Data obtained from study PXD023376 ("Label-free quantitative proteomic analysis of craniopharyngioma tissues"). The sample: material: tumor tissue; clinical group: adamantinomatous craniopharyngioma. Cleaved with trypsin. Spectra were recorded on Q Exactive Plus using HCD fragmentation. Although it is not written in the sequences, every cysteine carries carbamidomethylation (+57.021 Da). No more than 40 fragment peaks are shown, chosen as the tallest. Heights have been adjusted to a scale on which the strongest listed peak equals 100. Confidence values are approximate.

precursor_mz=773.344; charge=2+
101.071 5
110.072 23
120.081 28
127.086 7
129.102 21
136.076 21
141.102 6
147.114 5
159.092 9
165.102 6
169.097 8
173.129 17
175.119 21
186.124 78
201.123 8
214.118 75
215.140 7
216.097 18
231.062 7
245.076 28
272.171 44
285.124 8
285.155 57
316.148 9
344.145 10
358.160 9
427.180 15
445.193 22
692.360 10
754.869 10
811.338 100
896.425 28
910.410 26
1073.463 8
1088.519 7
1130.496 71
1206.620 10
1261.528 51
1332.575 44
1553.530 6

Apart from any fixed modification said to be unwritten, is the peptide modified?
No, there is none to report.

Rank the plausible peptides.
1. NVAMGYVPCEYSR (0.99)

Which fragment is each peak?
- imm Y, 136.076
- y1+, 175.119
- a2+, 186.124
- b2+, 214.118
- b3+, 285.155
- y6+, 811.338
- y7+, 910.410
- y8+, 1073.463
- y9+, 1130.496
- y10+, 1261.528
- y11+, 1332.575